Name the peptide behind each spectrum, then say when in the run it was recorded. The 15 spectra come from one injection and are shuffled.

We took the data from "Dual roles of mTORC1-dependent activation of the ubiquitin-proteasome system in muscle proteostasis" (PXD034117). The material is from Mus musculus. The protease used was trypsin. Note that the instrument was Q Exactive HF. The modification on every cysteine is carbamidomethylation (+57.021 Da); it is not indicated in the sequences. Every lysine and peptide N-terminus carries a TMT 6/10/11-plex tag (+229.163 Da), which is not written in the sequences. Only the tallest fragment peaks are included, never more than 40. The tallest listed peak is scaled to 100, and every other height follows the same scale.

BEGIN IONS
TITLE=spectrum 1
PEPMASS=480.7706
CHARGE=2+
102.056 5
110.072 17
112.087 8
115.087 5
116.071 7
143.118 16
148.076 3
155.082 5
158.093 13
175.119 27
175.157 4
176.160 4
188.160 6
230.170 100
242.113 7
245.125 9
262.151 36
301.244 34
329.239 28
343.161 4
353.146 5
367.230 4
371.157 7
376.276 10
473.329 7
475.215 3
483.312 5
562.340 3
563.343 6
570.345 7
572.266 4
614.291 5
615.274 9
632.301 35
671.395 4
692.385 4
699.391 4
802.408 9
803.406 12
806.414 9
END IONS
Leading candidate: VPGSESR
Conf.: near certain
What each peak is:
imm(E) 102.06
imm(R-17) 112.09
int(PG) 155.08
y1-17 158.09
y1 175.12
tag ion 230.17
int(PGS) 242.11
y2-17 245.13
y2 262.15
a1 301.24
b1 329.24
int(PGSE) 371.16
b3 483.31
b4 570.35
y6-18 614.29
y6-17 615.27
y6 632.30
a5 671.40
b5 699.39
RT: 21.7 min

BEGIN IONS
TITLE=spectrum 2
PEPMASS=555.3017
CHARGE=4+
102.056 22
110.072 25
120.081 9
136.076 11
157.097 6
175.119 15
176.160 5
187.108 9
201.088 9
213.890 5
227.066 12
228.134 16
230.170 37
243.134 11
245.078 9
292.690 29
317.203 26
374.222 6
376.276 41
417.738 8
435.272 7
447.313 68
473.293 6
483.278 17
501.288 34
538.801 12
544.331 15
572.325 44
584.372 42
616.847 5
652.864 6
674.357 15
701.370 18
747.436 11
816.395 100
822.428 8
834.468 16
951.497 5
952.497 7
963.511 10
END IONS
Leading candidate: SPSAEDVAGVLESYHAK
Conf.: near certain
What each peak is:
imm(E) 102.06
imm(H) 110.07
imm(Y) 136.08
int(GV) 157.10
int(AE) 201.09
int(ED-18) 227.07
int(VAG) 228.13
tag ion 230.17
int(LE) 243.13
int(ED) 245.08
y3(2+) 292.69
b1 317.20
y4(2+) 374.22
y1 376.28
y5(2+) 417.74
y2 447.31
a3 473.29
b3-18 483.28
b3 501.29
y7(2+) 538.80
a4 544.33
b4 572.33
y3 584.37
y9(2+) 616.85
b5 701.37
y4 747.44
b6 816.40
y5 834.47
y16(2+) 951.50
y6 963.51
RT: 63.5 min

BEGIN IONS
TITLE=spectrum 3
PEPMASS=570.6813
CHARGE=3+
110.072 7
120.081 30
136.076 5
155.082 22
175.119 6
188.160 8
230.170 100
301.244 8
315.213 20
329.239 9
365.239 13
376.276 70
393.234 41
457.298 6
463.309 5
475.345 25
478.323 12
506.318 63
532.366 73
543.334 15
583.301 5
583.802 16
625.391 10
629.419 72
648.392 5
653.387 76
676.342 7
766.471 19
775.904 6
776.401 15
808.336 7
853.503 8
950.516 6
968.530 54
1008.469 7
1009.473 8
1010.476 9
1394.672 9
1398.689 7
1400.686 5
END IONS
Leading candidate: YLFLSDLPGVK
Conf.: near certain
What each peak is:
imm(F) 120.08
imm(Y) 136.08
int(PG) 155.08
tag ion 230.17
y4(2+) 315.21
a1 365.24
y1 376.28
b1 393.23
y2 475.35
a2 478.32
b2 506.32
y3 532.37
a3 625.39
y4 629.42
b3 653.39
b4 766.47
b5 853.50
b6-18 950.52
b6 968.53
RT: 89.9 min

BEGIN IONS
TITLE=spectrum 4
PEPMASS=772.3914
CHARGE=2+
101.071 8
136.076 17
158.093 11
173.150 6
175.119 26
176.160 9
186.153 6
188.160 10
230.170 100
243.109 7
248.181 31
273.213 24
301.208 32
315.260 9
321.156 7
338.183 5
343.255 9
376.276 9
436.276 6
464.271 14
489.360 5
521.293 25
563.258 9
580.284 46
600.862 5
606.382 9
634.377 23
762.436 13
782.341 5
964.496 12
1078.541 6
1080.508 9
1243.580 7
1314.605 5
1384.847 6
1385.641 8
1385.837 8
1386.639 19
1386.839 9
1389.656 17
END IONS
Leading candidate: AYGLQSDNQYR
Conf.: near certain
What each peak is:
imm(Q) 101.07
imm(Y) 136.08
y1-17 158.09
y1 175.12
tag ion 230.17
int(NQ) 243.11
a1 273.21
b1 301.21
y2-17 321.16
y2 338.18
a2 436.28
b2 464.27
b3 521.29
y4-17 563.26
y4 580.28
a4 606.38
b4 634.38
b5 762.44
y6 782.34
b7 964.50
b8 1078.54
y9 1080.51
y10 1243.58
RT: 29.6 min

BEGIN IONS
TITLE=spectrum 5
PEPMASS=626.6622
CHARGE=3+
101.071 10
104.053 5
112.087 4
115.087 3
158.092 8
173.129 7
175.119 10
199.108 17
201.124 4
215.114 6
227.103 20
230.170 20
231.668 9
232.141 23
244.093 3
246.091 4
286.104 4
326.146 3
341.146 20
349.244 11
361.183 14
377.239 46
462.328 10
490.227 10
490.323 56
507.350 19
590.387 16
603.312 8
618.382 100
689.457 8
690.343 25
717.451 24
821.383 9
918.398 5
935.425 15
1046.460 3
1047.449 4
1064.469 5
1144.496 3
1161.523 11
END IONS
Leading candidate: FIQVPENMSIEEGR
Conf.: near certain
What each peak is:
imm(Q) 101.07
imm(M) 104.05
imm(R-17) 112.09
y1-17 158.09
int(SI-28) 173.13
y1 175.12
int(PE-28) 199.11
int(SI) 201.12
y2-17 215.11
int(PE) 227.10
tag ion 230.17
y2 232.14
int(EN) 244.09
int(NM) 246.09
int(PEN) 341.15
a1 349.24
y3 361.18
b1 377.24
a2 462.33
y4 490.23
b2 490.32
a3 590.39
y5 603.31
b3 618.38
a4 689.46
y6 690.34
b4 717.45
y7 821.38
y8-17 918.40
y8 935.43
y9-18 1046.46
y9-17 1047.45
y9 1064.47
y10-17 1144.50
y10 1161.52
RT: 68.9 min

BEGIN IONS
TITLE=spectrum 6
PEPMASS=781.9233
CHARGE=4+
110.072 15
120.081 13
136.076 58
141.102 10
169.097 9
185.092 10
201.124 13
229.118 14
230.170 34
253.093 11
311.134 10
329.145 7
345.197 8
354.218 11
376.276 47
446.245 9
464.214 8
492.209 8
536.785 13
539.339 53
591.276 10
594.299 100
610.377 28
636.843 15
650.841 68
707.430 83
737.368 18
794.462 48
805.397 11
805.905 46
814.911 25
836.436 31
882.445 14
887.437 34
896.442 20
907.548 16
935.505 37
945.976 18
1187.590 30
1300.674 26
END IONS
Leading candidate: TDGSFVVHDIPSGSYVVEVISPAYK
Conf.: near certain
What each peak is:
imm(H) 110.07
imm(F) 120.08
imm(Y) 136.08
int(PA-28) 141.10
int(PA) 169.10
int(PS) 185.09
int(IS) 201.12
int(DI) 229.12
tag ion 230.17
int(HD) 253.09
int(PSGS) 329.15
y4(2+) 354.22
y1 376.28
b2 446.25
int(PSGSY) 492.21
b8(2+) 536.79
y2 539.34
int(PSGSYV) 591.28
b9(2+) 594.30
y3 610.38
b10(2+) 650.84
y4 707.43
b5 737.37
y5 794.46
b14-18(2+) 805.91
b14(2+) 814.91
b6 836.44
b15-18(2+) 887.44
b15(2+) 896.44
y6 907.55
b7 935.51
b16(2+) 945.98
b9 1187.59
b10 1300.67
RT: 82.6 min

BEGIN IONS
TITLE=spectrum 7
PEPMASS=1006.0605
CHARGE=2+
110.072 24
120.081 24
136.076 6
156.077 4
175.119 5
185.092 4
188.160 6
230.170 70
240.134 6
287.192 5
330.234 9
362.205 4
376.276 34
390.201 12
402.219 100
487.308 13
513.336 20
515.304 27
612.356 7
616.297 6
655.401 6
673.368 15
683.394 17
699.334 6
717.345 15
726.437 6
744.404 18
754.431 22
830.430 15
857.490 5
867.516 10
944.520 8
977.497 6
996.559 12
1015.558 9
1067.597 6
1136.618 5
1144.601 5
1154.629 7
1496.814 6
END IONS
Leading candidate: GDLPAALEASIACHK
Conf.: near certain
What each peak is:
imm(H) 110.07
tag ion 230.17
int(PAA) 240.13
b1 287.19
y1 376.28
b2 402.22
a3 487.31
y2 513.34
b3 515.30
b4 612.36
a5 655.40
y3 673.37
b5 683.39
a6 726.44
y4 744.40
b6 754.43
y5 857.49
b7 867.52
y6 944.52
b8 996.56
y7 1015.56
b9 1067.60
b10-18 1136.62
y8 1144.60
b10 1154.63
y12 1496.81
RT: 65.8 min

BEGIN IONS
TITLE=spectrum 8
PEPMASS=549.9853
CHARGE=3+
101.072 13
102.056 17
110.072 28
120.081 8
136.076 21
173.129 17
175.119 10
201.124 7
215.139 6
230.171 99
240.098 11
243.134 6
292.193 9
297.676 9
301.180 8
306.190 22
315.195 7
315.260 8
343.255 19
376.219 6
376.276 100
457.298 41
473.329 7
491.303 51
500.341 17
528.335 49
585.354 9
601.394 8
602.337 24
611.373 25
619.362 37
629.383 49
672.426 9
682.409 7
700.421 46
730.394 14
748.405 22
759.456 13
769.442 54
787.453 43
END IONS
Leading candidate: LNATASLEQDK
Conf.: near certain
What each peak is:
imm(Q) 101.07
imm(E) 102.06
int(SL-28) 173.13
int(SL) 201.12
int(LE-28) 215.14
tag ion 230.17
int(LE) 243.13
y3-18(2+) 301.18
a1 315.26
b1 343.26
y1 376.28
b2 457.30
y2 491.30
a3 500.34
b3 528.34
y3-17 602.34
b4-18 611.37
y3 619.36
b4 629.38
a5 672.43
b5-18 682.41
b5 700.42
y4-18 730.39
y4 748.41
a6 759.46
b6-18 769.44
b6 787.45
RT: 48.0 min

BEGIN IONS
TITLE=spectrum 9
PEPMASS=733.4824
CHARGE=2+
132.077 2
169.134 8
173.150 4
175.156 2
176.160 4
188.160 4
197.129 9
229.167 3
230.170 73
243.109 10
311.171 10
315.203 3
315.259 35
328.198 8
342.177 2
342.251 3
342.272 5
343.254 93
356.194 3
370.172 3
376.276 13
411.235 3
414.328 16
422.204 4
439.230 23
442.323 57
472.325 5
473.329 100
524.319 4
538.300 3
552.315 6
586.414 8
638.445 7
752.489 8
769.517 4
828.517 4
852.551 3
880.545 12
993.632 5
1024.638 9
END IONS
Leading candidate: LVPVNQIPK
Conf.: near certain
What each peak is:
int(VP-28) 169.13
int(VP) 197.13
tag ion 230.17
int(NQ) 243.11
int(PVN) 311.17
a1 315.26
int(VNQ) 342.18
b1 343.25
int(NQI) 356.19
y1 376.28
a2 414.33
int(PVNQ) 439.23
b2 442.32
y2 473.33
int(PVNQI) 552.32
y3 586.41
b4 638.45
b5 752.49
y5 828.52
a6 852.55
b6 880.55
b7 993.63
y7 1024.64
RT: 60.2 min

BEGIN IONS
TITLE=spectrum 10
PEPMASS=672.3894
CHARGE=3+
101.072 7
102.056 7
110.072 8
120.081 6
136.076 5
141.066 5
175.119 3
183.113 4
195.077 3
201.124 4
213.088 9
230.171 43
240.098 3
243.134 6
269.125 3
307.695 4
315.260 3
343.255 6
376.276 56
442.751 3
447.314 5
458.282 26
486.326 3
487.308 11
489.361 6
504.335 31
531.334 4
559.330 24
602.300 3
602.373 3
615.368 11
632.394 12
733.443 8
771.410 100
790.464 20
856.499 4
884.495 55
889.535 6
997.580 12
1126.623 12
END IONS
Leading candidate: LDTPDLLEVGTQQK
Conf.: near certain
What each peak is:
imm(Q) 101.07
imm(E) 102.06
int(PD) 213.09
tag ion 230.17
int(LE) 243.13
a1 315.26
b1 343.26
y1 376.28
b2 458.28
y2-18 486.33
y2-17 487.31
y2 504.34
a3 531.33
b3 559.33
y3-17 615.37
y3 632.39
y4 733.44
b5 771.41
y5 790.46
a6 856.50
b6 884.50
y6 889.54
b7 997.58
b8 1126.62
RT: 72.5 min

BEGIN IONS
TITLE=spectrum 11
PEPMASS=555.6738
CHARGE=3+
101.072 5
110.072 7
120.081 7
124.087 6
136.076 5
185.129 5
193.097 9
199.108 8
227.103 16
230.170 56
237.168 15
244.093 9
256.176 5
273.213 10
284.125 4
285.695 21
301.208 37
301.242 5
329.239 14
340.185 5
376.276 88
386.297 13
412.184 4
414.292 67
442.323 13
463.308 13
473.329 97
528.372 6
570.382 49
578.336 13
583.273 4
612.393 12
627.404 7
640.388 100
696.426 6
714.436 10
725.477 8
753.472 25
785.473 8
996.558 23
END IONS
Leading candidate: ALPELAGDVPPK
Conf.: near certain
What each peak is:
int(LA) 185.13
int(PE-28) 199.11
int(PE) 227.10
tag ion 230.17
y2(2+) 237.17
int(AGD) 244.09
a1 273.21
y3(2+) 285.70
b1 301.21
int(LPE) 340.19
y1 376.28
a2 386.30
b2 414.29
y2 473.33
y3 570.38
int(PELAGD) 583.27
a4 612.39
b4 640.39
a5 725.48
b5 753.47
b8 996.56
RT: 65.1 min

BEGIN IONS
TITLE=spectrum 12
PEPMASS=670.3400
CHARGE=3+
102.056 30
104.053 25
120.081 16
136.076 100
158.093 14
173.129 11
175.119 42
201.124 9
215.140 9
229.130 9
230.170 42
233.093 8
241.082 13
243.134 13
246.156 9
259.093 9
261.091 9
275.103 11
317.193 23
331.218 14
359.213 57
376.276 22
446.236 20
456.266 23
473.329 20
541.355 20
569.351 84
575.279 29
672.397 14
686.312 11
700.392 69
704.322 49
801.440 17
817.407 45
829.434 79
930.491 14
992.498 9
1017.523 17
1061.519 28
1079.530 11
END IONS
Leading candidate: EPLMEYSLLEEEAAR
Conf.: very likely
What each peak is:
imm(E) 102.06
imm(M) 104.05
imm(Y) 136.08
y1-17 158.09
int(SL-28) 173.13
y1 175.12
int(SL) 201.12
int(LE-28) 215.14
y2-17 229.13
tag ion 230.17
int(EE-18) 241.08
int(LE) 243.13
y2 246.16
int(EE) 259.09
int(ME) 261.09
y3 317.19
a1 331.22
b1 359.21
y4 446.24
b2 456.27
a3 541.36
b3 569.35
y5 575.28
a4 672.40
y6-18 686.31
b4 700.39
y6 704.32
a5 801.44
y7 817.41
b5 829.43
y8 930.49
b6 992.50
y9 1017.52
b7-18 1061.52
b7 1079.53
RT: 77.1 min

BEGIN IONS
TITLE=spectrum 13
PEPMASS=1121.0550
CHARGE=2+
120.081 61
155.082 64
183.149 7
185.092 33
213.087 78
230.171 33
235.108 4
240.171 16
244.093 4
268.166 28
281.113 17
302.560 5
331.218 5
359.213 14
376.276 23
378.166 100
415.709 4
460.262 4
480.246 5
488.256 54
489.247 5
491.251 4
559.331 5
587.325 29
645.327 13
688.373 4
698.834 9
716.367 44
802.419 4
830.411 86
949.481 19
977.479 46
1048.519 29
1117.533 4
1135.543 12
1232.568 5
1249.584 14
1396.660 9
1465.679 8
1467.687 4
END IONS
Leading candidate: EEVENFASNFSLPGLPDF
Conf.: near certain
What each peak is:
imm(F) 120.08
int(PG) 155.08
int(PD-28) 185.09
int(PD) 213.09
tag ion 230.17
int(FS) 235.11
int(EN) 244.09
int(LPG) 268.17
y2 281.11
a1 331.22
b1 359.21
y3 378.17
a2 460.26
int(PGLPD) 480.25
b2 488.26
y4 491.25
a3 559.33
b3 587.33
y6 645.33
a4 688.37
b4 716.37
a5 802.42
b5 830.41
a6 949.48
b6 977.48
b7 1048.52
b8-18 1117.53
b8 1135.54
b9-17 1232.57
b9 1249.58
b10 1396.66
b11-18 1465.68
RT: 96.3 min

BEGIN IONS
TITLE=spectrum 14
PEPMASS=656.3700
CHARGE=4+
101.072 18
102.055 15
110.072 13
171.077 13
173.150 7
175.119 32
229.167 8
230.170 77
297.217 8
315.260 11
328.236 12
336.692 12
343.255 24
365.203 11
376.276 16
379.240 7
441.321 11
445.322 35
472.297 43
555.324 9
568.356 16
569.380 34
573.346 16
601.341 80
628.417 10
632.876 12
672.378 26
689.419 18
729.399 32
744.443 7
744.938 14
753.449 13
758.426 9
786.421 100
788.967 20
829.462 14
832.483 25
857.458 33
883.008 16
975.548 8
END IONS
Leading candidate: LEEAGGATSAQVEM[+15.9949]NKKR
Conf.: near certain
What each peak is:
imm(Q) 101.07
imm(E) 102.06
y1 175.12
tag ion 230.17
y3(3+) 297.22
a1 315.26
b1 343.26
y3(2+) 445.32
b2 472.30
a3 573.35
b3 601.34
b4 672.38
b5 729.40
y8-18(2+) 744.94
a6 758.43
b6 786.42
a7 829.46
b7 857.46
RT: 42.3 min

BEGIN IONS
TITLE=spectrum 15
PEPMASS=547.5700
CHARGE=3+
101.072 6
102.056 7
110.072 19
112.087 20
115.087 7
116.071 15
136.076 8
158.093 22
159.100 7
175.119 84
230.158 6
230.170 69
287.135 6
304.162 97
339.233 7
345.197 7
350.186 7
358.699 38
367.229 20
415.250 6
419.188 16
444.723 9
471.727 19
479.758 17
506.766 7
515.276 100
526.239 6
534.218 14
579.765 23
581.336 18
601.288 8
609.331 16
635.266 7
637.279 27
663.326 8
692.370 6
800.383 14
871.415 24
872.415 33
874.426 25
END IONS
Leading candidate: DRENM[+15.9949]DTDDER
Conf.: very likely
What each peak is:
imm(E) 102.06
imm(R-17) 112.09
y1-17 158.09
y1 175.12
tag ion 230.17
y2-17 287.14
y2 304.16
b1 345.20
y3 419.19
prec-64(3+) 526.24
y4 534.22
y5 635.27
RT: 10.9 min